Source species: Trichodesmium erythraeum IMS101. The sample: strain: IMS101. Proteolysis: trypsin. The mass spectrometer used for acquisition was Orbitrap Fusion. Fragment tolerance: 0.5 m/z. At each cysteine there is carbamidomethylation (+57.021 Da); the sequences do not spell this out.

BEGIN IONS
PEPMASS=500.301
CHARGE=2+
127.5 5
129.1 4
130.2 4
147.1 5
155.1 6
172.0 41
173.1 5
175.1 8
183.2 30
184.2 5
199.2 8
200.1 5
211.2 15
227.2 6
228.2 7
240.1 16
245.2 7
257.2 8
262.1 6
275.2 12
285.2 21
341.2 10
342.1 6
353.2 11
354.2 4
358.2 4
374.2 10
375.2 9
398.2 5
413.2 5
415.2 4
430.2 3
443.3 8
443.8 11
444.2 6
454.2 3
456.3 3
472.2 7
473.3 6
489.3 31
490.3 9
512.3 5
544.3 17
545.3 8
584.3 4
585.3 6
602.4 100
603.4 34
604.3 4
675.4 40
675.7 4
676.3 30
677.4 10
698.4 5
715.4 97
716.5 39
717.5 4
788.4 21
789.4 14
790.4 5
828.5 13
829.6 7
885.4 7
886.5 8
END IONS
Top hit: GNILINLSR
Probability: 0.99
Mods: none | Molecular formula: C43H78N14O13 | Calculated mass: 998.5873 Da | From protein: Tetratricopeptide TPR_2 (Tery_0626, Q118K6)
Assigned peaks: 602.4 = y5, 715.4 = y6, 172.0 = b2, 716.5 = y6 isotope, 603.4 = y5 isotope, 489.3 = y4, 285.2 = b3, 828.5 = y7, 490.3 = y4 isotope, 375.2 = y3, 257.2 = a3, 175.1 = y1, 829.6 = y7 isotope, 262.1 = y2, 155.1 = b2-NH3, 585.3 = y5-NH3, 398.2 = b4, 698.4 = y6-NH3, 584.3 = y5-H2O